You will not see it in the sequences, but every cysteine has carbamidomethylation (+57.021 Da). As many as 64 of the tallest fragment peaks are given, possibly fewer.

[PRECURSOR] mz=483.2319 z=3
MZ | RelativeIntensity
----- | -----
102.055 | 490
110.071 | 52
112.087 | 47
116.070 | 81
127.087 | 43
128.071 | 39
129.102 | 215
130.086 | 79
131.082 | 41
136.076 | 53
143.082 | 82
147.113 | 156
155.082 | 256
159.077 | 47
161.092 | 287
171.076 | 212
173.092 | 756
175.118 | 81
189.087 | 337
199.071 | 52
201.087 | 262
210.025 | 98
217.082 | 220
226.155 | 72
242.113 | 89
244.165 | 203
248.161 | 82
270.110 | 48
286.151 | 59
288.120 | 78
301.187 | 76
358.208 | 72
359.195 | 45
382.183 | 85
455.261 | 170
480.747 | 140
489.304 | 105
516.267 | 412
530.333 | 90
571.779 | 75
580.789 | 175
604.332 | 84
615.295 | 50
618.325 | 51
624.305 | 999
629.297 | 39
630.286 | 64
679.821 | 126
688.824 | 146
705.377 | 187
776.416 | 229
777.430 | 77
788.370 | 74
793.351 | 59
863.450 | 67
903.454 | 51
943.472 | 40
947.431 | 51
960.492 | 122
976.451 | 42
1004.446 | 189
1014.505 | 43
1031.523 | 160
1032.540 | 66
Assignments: 624.305 -> y12^2; 173.092 -> a2; 102.055 -> Imm-E; 516.267 -> y10^2; 189.087 -> int ES-CO; 201.087 -> b2; 155.082 -> int PG; 217.082 -> int ES; 129.102 -> y1-H2O; 244.165 -> y2; 580.789 -> y11^2; 455.261 -> y5; 1031.523 -> y10; 147.113 -> y1; 688.824 -> y13^2; 480.747 -> y9^2; 679.821 -> y13-H2O^2; 960.492 -> y9; 130.086 -> y1-NH3; 288.120 -> b3; 301.187 -> y3; 571.779 -> y11-H2O^2; 226.155 -> y2-H2O; 358.208 -> y4; 286.151 -> int ER; 136.076 -> Imm-Y; 199.071 -> int ES-H2O; 618.325 -> y6; 615.295 -> y12-H2O^2; 270.110 -> b3-H2O; 112.087 -> Imm-R-NH3; 1014.505 -> y10-NH3; 127.087 -> int PG-CO; 943.472 -> y9-NH3
Rank 1: AESEAGERYPGGPK - confident, 99%
Modifications: none
Formula: C61H94N18O23
Matched intensity: 69%
Bonds covered: 11 of 13
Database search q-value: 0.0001
Source protein: Sorbin and SH3 domain containing 1 (Sorbs1, A0A5F8MPJ2)
Protein positions: 1029-1042
Precursor neutral mass: 1446.674 Da

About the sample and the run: The sample analysed here came from Mus musculus. Recorded for this sample: strain: PWK/PhJ; material: heart. The protein sample was treated with trypsin for digestion. Mass spectrometer: Orbitrap Exploris 480. Fragmentation method: HCD.